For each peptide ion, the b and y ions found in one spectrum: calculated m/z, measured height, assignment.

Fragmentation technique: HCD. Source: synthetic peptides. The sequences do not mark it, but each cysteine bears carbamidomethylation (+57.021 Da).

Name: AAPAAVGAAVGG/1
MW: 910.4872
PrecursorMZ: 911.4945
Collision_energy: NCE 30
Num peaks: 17
143.081 1 b2
232.129 5 y3
240.134 60 b3
303.166 2 y4
311.171 30 b4
374.203 1 y5
382.208 69 b5
431.225 4 y6
481.277 55 b6
530.293 7 y7
538.298 100 b7
601.330 3 y8
609.336 89 b8
680.373 80 b9
769.420 15 y10
779.441 17 b10
836.462 3 b11

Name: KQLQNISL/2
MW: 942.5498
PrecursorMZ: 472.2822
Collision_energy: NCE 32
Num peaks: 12
132.102 70 y1
219.134 100 y2
249.655 8 b4^2+
257.161 8 b2
306.677 10 b5^2+
363.219 2 b6^2+
370.245 17 b3
406.735 10 b7^2+
498.303 24 b4
612.346 87 b5
725.430 37 b6
812.462 11 b7

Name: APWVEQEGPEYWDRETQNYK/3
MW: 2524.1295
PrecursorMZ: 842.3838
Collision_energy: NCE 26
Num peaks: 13
169.097 25 b2
355.176 25 b3
454.245 17 b4
583.287 17 b5
701.823 8 y10^2+
711.346 8 b6
814.871 17 y12^2+
840.389 8 b7
907.903 33 y14^2+
971.932 33 y15^2+
1036.453 100 y16^2+
1085.987 67 y17^2+
1179.027 50 y18^2+

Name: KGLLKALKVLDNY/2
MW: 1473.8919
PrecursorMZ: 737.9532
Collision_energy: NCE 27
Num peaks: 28
182.081 7 y1
186.124 5 b2
296.124 40 y2
299.208 21 b3
411.151 17 y3
412.292 55 b4
426.805 8 b8^2+
476.339 17 b9^2+
524.235 17 y4
532.311 2 y9^2+
532.881 44 b10^2+
540.387 42 b5
590.395 100 b11^2+
611.424 18 b6
623.304 9 y5
645.395 6 y11^2+
647.416 78 b12^2+
673.906 30 y12^2+
724.508 36 b7
751.398 22 y6
852.603 21 b8
864.483 14 y7
935.520 29 y8
951.671 36 b9
1063.615 26 y9
1176.699 11 y10
1179.782 21 b11
1346.804 6 y12

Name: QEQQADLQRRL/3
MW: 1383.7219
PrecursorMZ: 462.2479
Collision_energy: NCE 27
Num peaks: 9
258.108 11 b2
286.685 5 y4^2+
343.227 50 y5^2+
386.167 6 b3
400.741 29 y6^2+
436.259 100 y7^2+
500.288 100 y8^2+
564.318 89 y9^2+
628.839 30 y10^2+

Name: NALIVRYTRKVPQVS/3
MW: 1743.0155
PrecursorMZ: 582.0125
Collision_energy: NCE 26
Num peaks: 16
106.050 13 y1
186.087 70 b2
205.118 39 y2
299.171 37 b3
412.255 7 b4
430.230 22 y4
544.322 9 b9^2+
608.370 7 b10^2+
657.904 46 b11^2+
666.891 15 y11^2+
706.430 7 b12^2+
723.433 30 y12^2+
770.460 100 b13^2+
779.975 59 y13^2+
815.494 9 y14^2+
819.994 17 b14^2+

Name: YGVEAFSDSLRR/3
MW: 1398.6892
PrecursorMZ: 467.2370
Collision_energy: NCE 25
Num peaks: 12
175.119 2 y1
221.092 20 b2
266.172 5 y4^2+
320.160 4 b3
367.201 2 y6^2+
440.735 11 y7^2+
449.203 1 b4
476.254 36 y8^2+
531.336 2 y4
540.775 68 y9^2+
590.309 40 y10^2+
618.820 100 y11^2+

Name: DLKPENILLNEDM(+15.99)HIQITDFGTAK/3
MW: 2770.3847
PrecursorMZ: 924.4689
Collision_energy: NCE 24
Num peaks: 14
357.213 10 b3
523.287 14 y5
689.345 14 y12^2+
739.362 5 y7
839.909 10 b14^2+
868.401 10 y15^2+
896.451 10 b15^2+
924.943 33 y16^2+
980.505 14 y9
981.485 14 y17^2+
1093.589 10 y10
1125.060 14 b19^2+
1208.097 100 y21^2+
1394.716 5 b12

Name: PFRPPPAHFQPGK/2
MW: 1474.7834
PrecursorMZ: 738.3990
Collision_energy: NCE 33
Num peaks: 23
147.113 14 y1
204.134 17 y2
245.128 2 b2
301.187 100 y3
401.230 36 b3
429.246 4 y4
450.746 47 b8^2+
524.280 35 b9^2+
576.314 3 y5
588.309 55 b10^2+
616.338 3 y11^2+
636.835 2 b11^2+
665.346 4 b12^2+
689.873 2 y12^2+
692.388 2 b6
713.373 4 y6
763.425 28 b7
881.463 2 y8
900.484 18 b8
978.516 3 y9
1047.552 15 b9
1075.568 22 y10
1175.611 53 b10

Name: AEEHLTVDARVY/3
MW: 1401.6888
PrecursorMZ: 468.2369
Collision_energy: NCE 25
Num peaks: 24
182.081 5 y1
201.087 13 b2
281.150 1 y2
290.640 1 b5^2+
312.161 4 y5^2+
341.164 9 b6^2+
361.695 4 y6^2+
437.251 6 y3
448.211 3 b8^2+
467.188 7 b4
508.288 35 y4
537.291 7 y9^2+
561.781 6 b10^2+
580.273 8 b5
601.812 32 y10^2+
611.315 5 b11^2+
623.315 100 y5
666.333 31 y11^2+
681.320 38 b6
722.383 22 y6
780.389 3 b7
823.431 14 y7
895.416 2 b8
936.515 8 y8

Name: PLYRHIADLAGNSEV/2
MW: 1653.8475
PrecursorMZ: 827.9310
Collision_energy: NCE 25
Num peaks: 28
211.144 5 b2
247.129 4 y2
334.161 7 y3
448.204 4 y4
483.761 11 b8^2+
505.225 9 y5
530.309 9 b4
540.303 11 b9^2+
575.822 18 b10^2+
604.333 14 b11^2+
661.354 48 b12^2+
667.367 6 b5
689.346 11 y7
704.870 45 b13^2+
722.863 5 y13^2+
769.392 100 b14^2+
779.405 4 y14^2+
780.452 26 b6
804.373 5 y8
851.489 20 b7
875.411 8 y9
966.516 29 b8
1079.600 25 b9
1125.553 4 y11
1150.637 34 b10
1207.658 10 b11
1281.655 3 y12
1321.701 6 b12

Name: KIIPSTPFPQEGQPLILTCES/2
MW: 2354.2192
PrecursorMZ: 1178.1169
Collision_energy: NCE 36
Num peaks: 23
106.050 4 y1
235.092 9 y2
242.186 10 b2
355.270 98 b3
395.123 100 y3
452.323 6 b4
496.171 46 y4
539.355 12 b5
609.255 27 y5
619.843 3 b11^2+
640.403 41 b6
712.383 18 b13^2+
722.339 11 y6
760.909 23 b14^2+
817.451 22 b15^2+
873.993 10 b16^2+
884.524 44 b8
932.476 29 y8
1109.635 8 b10
1238.678 11 b11
1295.699 7 b12
1423.758 26 b13
1633.895 4 b15

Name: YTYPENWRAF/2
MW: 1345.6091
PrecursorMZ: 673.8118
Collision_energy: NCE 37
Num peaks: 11
166.086 9 y1
237.123 37 y2
265.118 12 b2
393.224 6 y3
460.225 11 y7^2+
579.304 6 y4
693.347 33 y5
822.389 35 y6
919.442 100 y7
1082.505 23 y8
1183.553 7 y9